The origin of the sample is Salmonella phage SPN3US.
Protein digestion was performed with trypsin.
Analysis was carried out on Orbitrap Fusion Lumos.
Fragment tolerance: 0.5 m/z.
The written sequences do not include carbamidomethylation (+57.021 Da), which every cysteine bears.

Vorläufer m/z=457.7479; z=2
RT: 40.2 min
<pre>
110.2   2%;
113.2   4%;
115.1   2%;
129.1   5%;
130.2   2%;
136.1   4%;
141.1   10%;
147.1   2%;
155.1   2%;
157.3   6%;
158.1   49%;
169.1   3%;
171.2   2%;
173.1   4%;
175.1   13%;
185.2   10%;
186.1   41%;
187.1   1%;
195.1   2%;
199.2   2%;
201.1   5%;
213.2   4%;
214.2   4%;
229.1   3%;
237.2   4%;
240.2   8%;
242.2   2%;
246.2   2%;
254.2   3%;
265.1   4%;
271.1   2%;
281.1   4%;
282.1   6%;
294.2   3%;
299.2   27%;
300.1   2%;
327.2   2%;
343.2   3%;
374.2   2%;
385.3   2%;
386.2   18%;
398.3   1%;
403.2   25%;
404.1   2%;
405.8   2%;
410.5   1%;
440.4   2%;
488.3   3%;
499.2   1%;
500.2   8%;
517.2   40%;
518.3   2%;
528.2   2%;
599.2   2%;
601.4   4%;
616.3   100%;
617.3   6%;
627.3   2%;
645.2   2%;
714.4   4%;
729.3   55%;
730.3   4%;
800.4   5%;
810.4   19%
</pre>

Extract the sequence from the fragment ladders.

Precursor neutral mass is 913.481 Da (m/z 457.7479, charge state 2+).

y series read C-terminus first; origin at water plus a proton (19.018):
y1 175.1: +156.1 = R
y3 403.2: +228.1 = a gap, perhaps D + L/I, or E + V, or M + P, or N + N
y4 517.2: +114.0 = N
y5 616.3: +99.1 = V
y6 729.3: +113.0 = L/I
y7 800.4: +71.1 = A
Last y -> MH+ (whole peptide): 114.1 = N

b-ion series, N-terminus onward, starting at 1.007 (a proton):
b2 186.1: +185.1 = a gap, perhaps A + N, or G + K/Q
b3 299.2: +113.1 = L/I

These singly charged ions give only part of the sequence: NALVN[228.1]R. L stands for leucine or isoleucine, which have the same mass.

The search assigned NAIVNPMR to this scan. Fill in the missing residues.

228.1 = PM (calculated 228.093)
Whole peptide: calculated 913.480 Da, measured 913.481.

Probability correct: 99%
Interpreted peaks:
175.1 y1
403.2 y3
517.2 y4
616.3 y5
729.3 y6
800.4 y7
186.1 b2
299.2 b3
386.2 y3-NH3
500.2 y4-NH3
169.1 b2-NH3
281.1 b3-H2O
282.1 b3-NH3
158.1 a2
271.1 a3
404.1 y3 isotope
518.3 y4 isotope
617.3 y5 isotope
730.3 y6 isotope